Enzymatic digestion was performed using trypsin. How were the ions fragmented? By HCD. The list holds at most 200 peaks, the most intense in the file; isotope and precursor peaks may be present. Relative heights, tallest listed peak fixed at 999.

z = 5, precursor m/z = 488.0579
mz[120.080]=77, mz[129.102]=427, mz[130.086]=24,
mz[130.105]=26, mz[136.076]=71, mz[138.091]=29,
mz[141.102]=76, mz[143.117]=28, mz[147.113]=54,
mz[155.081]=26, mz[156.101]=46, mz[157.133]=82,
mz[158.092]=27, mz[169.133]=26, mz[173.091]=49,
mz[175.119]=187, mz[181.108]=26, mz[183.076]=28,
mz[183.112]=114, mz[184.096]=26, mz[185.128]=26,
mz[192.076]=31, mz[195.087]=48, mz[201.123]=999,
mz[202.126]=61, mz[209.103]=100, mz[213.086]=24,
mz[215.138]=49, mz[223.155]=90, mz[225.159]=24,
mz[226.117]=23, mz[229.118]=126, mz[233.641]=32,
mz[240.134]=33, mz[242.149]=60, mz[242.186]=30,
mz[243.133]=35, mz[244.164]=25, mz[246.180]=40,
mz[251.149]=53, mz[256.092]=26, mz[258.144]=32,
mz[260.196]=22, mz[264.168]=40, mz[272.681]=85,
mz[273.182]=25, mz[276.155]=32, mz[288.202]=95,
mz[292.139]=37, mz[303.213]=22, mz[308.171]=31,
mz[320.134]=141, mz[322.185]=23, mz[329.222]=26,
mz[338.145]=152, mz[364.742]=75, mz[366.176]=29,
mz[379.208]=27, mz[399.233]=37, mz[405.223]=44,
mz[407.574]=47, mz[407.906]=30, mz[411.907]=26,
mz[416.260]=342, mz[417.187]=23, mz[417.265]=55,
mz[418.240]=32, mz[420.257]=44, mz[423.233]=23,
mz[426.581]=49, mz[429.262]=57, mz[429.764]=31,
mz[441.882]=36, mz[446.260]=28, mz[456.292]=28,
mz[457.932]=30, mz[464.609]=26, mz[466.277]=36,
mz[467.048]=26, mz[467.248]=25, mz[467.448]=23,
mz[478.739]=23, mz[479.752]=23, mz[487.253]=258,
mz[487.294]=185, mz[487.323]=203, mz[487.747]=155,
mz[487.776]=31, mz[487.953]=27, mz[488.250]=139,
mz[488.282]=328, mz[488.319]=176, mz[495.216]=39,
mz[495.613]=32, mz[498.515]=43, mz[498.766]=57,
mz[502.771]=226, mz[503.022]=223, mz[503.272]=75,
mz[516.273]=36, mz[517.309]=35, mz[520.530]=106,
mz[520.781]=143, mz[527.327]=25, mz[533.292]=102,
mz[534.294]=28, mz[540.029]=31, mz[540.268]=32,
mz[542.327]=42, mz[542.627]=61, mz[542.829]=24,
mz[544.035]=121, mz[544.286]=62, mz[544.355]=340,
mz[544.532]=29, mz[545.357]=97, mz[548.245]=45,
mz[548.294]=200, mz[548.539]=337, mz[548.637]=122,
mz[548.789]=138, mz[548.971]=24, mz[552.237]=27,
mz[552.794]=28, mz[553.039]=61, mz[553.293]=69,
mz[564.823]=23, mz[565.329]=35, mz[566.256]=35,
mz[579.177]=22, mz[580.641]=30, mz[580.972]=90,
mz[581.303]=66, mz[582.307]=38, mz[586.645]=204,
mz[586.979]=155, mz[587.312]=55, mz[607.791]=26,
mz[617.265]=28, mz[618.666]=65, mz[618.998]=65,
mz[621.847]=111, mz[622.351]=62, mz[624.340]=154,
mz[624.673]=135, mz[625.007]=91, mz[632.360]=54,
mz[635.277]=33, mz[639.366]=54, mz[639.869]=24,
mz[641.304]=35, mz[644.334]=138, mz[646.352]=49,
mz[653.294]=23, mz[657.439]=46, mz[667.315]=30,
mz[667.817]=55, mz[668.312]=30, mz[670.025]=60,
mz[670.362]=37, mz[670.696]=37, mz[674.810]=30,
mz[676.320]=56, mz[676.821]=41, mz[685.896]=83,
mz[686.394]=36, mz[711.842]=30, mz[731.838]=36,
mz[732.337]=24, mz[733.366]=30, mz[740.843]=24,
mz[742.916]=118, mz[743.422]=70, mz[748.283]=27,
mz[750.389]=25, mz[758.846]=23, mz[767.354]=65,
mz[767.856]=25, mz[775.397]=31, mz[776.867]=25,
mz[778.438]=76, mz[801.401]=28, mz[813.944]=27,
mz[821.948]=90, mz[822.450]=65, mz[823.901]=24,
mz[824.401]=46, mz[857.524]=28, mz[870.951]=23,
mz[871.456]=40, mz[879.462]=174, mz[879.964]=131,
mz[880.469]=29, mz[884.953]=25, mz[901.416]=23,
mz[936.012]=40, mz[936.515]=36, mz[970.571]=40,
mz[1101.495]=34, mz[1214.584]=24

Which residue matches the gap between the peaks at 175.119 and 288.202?
Subtraction gives 113.083, which matches the residue mass of leucine or isoleucine (L/I) (113.084).

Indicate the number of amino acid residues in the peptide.
Residue count: 21.

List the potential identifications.
* DLEAHIDSANKNRDEAIKQLR, probability 0.99

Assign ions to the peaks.
175.119 [y1], 288.202 [y2], 416.260 [y3], 544.355 [y4], 272.681 [y4++], 657.439 [y5], 329.222 [y5++], 364.742 [y6++], 857.524 [y7], 429.262 [y7++], 564.823 [y9++], 621.847 [y10++], 685.896 [y11++], 742.916 [y12++], 495.613 [y12+++], 778.438 [y13++], 821.948 [y14++], 879.462 [y15++], 586.645 [y15+++], 936.012 [y16++], 624.340 [y16+++], 670.025 [y17+++], 229.118 [b2], 566.256 [b5], 158.092 [y1-NH3], 399.233 [y3-NH3], 527.327 [y4-NH3], 264.168 [y4-NH3++], 420.257 [y7-H2O++], 870.951 [y15-NH3++], 548.245 [b5-H2O], 201.123 [a2], 157.133 [internal AI-CO], 181.108 [internal AH-CO], 185.128 [internal AI], 209.103 [internal AH], 215.138 [internal LE-CO], 223.155 [internal HI-CO], 242.149 [internal QL], 242.186 [internal IK], 243.133 [internal LE], 251.149 [internal HI], 320.134 [internal EAH-H2O], 322.185 [internal AHI], 338.145 [internal EAH], 366.176 [internal HID], 202.126 [a2 13C], 273.182 [y4++ 13C], 417.265 [y3 13C], 429.764 [y7++ 13C], 545.357 [y4 13C], 586.979 [y15+++ 13C], 587.312 [y15+++ 13C2], 622.351 [y10++ 13C], 624.673 [y16+++ 13C], 625.007 [y16+++ 13C2], 670.362 [y17+++ 13C], 670.696 [y17+++ 13C2], 686.394 [y11++ 13C], 743.422 [y12++ 13C], 822.450 [y14++ 13C], 871.456 [y15-NH3++ 13C], 879.964 [y15++ 13C], 880.469 [y15++ 13C2], 936.515 [y16++ 13C]